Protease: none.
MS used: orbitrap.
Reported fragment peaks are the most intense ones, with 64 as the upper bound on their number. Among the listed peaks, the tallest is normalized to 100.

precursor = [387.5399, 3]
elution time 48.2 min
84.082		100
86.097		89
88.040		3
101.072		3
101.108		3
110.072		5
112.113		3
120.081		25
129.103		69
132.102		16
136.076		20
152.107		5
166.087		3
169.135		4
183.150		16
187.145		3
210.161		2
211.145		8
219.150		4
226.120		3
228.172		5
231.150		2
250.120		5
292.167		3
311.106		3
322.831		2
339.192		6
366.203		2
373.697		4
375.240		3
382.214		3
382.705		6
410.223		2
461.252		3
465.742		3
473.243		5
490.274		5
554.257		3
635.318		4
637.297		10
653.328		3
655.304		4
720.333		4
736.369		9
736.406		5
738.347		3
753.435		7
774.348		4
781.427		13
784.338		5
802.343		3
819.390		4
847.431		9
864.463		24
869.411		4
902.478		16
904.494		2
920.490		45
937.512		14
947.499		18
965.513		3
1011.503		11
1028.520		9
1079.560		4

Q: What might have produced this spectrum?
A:
1) KVFDKYM(+15.99)TI: very high

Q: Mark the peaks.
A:
132.10  y1
228.17  b2
375.24  b3
781.43  b6
210.16  b2-H2O
211.15  b2-NH3
473.24  b4-NH3
382.21  b6-H2O^2
382.71  b6-NH3^2
864.46  b7-CH4SO
965.51  b8-CH4SO
1011.50  b8-H2O
101.11  a1
753.44  a6
84.08  imm K-NH3
86.10  imm L/I
88.04  imm D
120.08  imm F
136.08  imm Y